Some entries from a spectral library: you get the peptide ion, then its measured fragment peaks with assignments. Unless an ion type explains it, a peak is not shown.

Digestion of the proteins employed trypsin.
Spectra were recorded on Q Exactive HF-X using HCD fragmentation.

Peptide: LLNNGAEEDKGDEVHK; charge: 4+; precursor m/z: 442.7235
#1 (102.057 459) = Imm-E
#2 (110.073 649) = Imm-H
#3 (129.104 999) = y1-H2O
#4 (130.088 163) = y1-NH3
#5 (147.115 417) = y1
#6 (199.183 946) = a2
#7 (227.178 280) = b2
#8 (256.647 254) = y4 2+
#9 (266.164 145) = y2-H2O
#10 (284.175 314) = y2
#11 (341.222 301) = b3
#12 (406.719 145) = y7 2+
#13 (455.268 233) = b4
#14 (464.234 204) = y8 2+
#15 (495.261 180) = b5-NH3
#16 (512.292 411) = b5
#17 (519.754 469) = y9-H2O 2+
#18 (528.759 253) = y9 2+
#19 (584.273 712) = y10-H2O 2+
#20 (593.281 825) = y10 2+
#21 (628.797 232) = b12 2+
#22 (657.309 321) = y12 2+
#23 (684.341 307) = y6
#24 (705.817 178) = y13-NH3 2+
#25 (714.333 218) = y13 2+
#26 (771.352 152) = y14 2+
#27 (841.420 179) = b8
ID confidence: 0.99